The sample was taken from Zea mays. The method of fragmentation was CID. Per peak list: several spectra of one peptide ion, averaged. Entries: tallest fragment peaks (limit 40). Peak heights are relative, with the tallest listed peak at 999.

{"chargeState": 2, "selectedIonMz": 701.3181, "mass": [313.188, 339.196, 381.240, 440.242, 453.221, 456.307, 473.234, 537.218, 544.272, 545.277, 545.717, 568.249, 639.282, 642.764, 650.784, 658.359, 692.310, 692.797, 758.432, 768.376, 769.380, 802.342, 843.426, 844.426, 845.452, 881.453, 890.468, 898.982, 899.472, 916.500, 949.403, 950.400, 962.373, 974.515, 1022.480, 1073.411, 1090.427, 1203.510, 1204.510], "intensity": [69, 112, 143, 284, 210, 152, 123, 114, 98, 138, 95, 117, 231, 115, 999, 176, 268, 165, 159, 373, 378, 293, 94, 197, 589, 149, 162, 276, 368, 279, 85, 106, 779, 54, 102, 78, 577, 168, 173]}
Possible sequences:
#1 TPIQC[Carbamidomethyl]YADFMR - 0.99
Chemical formula: C61H92N16O18S2
Monoisotopic mass: 1400.6217 Da
Cleavages seen: 8 of 10
Stretches of unproven order: F9-R11
Peak labels:
339.196  internal-PIQ
440.242  b4
453.221  y3
545.717  y8 2+
568.249  y4
639.282  y5
650.784  y10 2+
692.797  parent-NH3 2+
802.342  y6
962.373  y7
1090.427  y8
1203.510  y9
1204.510  y9 isotope